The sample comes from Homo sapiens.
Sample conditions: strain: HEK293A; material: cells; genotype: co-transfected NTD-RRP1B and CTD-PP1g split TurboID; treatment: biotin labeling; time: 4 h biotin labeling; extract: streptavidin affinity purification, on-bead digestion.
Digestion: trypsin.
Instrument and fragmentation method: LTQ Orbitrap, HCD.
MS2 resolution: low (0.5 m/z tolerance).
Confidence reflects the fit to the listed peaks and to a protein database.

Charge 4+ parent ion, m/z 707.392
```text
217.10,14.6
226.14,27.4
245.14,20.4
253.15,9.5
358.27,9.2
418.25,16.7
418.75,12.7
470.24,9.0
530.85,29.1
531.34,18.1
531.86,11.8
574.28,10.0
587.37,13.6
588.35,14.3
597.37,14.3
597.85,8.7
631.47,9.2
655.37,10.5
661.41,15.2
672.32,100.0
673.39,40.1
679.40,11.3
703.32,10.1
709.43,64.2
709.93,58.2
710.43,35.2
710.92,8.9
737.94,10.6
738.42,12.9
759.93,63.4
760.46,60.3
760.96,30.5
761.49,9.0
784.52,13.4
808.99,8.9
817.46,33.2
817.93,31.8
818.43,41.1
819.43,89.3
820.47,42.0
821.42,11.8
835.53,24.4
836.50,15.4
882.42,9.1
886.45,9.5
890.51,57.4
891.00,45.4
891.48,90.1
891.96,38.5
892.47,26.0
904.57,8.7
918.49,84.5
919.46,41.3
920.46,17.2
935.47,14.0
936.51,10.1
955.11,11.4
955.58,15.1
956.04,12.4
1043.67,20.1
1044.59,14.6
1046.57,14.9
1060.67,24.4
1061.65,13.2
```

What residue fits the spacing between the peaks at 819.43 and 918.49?
With a residue mass of 99.07, valine (V) matches the gap of 99.06.

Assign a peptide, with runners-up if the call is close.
{"LRAESDFVKFDTPFLPKPLFFRR": "99%"}

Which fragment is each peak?
- b(2)-NH3, 253.15
- y(6)^2, 418.25
- b(4), 470.24
- y(8)^2, 530.85
- y(9)^2, 587.37
- b(10)^2, 597.37
- b(6), 672.32
- b(6) isotope, 673.39
- y(11)^2, 709.43
- y(5), 738.42
- y(12)^2, 759.93
- y(13)^2, 817.93
- b(7), 819.43
- b(7) isotope, 820.47
- y(6), 835.53
- y(6) isotope, 836.50
- y(14)^2, 891.48
- b(8), 918.49
- b(8) isotope, 919.46
- y(15)^2, 955.11
- y(8)-NH3, 1043.67
- y(8)-NH3 isotope, 1044.59
- b(9), 1046.57
- y(8), 1060.67
- y(8) isotope, 1061.65